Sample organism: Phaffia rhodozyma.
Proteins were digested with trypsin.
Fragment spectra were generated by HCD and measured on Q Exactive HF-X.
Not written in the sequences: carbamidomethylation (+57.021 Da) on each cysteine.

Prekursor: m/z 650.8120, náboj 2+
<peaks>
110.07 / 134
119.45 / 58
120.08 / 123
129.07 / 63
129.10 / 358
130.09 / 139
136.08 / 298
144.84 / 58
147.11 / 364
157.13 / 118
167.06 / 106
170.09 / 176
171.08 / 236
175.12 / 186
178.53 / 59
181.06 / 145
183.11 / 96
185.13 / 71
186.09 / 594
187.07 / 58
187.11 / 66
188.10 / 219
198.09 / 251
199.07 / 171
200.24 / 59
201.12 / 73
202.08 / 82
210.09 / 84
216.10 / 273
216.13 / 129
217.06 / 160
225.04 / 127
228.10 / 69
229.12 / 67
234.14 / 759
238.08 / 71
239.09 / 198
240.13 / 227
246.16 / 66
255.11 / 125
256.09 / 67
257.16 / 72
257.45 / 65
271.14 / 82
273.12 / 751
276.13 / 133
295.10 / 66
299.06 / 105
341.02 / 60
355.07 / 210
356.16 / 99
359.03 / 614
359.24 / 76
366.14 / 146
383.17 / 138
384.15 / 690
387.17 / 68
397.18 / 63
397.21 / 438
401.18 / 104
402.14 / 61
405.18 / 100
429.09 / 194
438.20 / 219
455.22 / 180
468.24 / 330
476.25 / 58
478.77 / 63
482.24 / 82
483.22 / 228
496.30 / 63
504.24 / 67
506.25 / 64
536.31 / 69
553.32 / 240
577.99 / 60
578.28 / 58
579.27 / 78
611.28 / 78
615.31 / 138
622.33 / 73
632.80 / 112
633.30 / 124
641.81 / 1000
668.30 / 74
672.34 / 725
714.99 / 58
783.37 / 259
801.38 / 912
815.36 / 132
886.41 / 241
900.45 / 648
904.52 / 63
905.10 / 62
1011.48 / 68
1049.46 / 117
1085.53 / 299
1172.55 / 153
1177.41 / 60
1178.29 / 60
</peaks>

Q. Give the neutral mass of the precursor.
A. Mass (neutral) 1299.609 Da, computed as (m/z − 1.00728) × 2.

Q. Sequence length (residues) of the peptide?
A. Peptide length = 12 residues.

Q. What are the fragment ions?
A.
* 147.11 = y1+
* 234.14 = y2+
* 397.21 = y3+
* 468.24 = y4+
* 615.31 = y5+
* 672.34 = y6+
* 801.38 = y7+
* 900.45 = y8+
* 1085.53 = y10+
* 1172.55 = y11+
* 216.10 = b2+
* 273.12 = b3+
* 401.18 = b4+
* 129.10 = y1-H2O+
* 130.09 = y1-NH3+
* 216.13 = y2-H2O+
* 783.37 = y7-H2O+
* 1011.48 = y9-NH3+
* 198.09 = b2-H2O+
* 199.07 = b2-NH3+
* 255.11 = b3-H2O+
* 256.09 = b3-NH3+
* 383.17 = b4-H2O+
* 384.15 = b4-NH3+
* 482.24 = b5-H2O+
* 483.22 = b5-NH3+
* 611.28 = b6-H2O+
* 668.30 = b7-H2O+
* 815.36 = b8-H2O+
* 886.41 = b9-H2O+
* 1049.46 = b10-H2O+
* 188.10 = a2+
* 641.81 = precursor-H2O++
* 186.09 = internal-GQ
* 187.07 = internal-EG
* 201.12 = internal-VE-CO
* 229.12 = internal-VE
* 276.13 = internal-GFA
* 405.18 = internal-EGFA
* 120.08 = immonium F
* 136.08 = immonium Y

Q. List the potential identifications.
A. QSGQVEGFAYSK
Probability: 0.99
Not ruled out: none found

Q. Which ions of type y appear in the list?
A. y1, y2, y3, y4, y5, y6, y7, y8, y10 and y11.

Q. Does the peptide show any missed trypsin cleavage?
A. Count: 0.

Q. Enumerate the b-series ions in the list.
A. b2, b3 and b4.

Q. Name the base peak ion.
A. m/z 641.81 is identified as precursor-H2O++, representing the whole peptide after loss of water.